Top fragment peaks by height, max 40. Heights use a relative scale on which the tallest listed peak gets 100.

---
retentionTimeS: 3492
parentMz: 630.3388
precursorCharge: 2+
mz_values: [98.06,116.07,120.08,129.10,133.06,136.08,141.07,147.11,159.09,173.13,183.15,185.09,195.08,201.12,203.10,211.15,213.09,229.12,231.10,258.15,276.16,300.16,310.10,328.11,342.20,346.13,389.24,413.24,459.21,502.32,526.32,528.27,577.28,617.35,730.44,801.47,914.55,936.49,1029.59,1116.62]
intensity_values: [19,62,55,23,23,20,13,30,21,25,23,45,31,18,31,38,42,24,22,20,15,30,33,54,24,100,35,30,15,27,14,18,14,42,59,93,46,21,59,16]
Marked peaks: y1 at 147.11; y2 at 276.16; y3 at 389.24; y4 at 502.32; y5 at 617.35; y6 at 730.44; y7 at 801.47; y8 at 914.55; y9 at 1029.59; y10 at 1116.62; b2 at 231.10; b3 at 346.13; b4 at 459.21; y1-18 at 129.10; y2-18 at 258.15; b2-18 at 213.09; b3-18 at 328.11; a1 at 116.07; a2 at 203.10; int. DL-28 at 201.12; int. DL at 229.12; int. DLA at 300.16; int. LDL at 342.20; int. DLAL at 413.24
Suggested sequence: (+42.01)-TSDLALDLLEK
Probability: 0.85
Alternatives: none close
Mods: acetylation on the N-terminus; Calculated mass: 1258.6656 Da; Mass error: -2.1 ppm; Share of listed intensity explained: 69%; Cleavages seen: 10 of 10; Measured neutral mass: 1258.663 Da

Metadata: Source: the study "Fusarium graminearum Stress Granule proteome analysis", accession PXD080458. Taxon: Fusarium graminearum. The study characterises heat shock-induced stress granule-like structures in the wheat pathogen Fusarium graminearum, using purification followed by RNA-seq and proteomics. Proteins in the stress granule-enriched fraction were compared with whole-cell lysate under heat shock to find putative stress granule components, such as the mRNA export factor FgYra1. Proteins were digested with trypsin. Spectra were acquired on Q Exactive.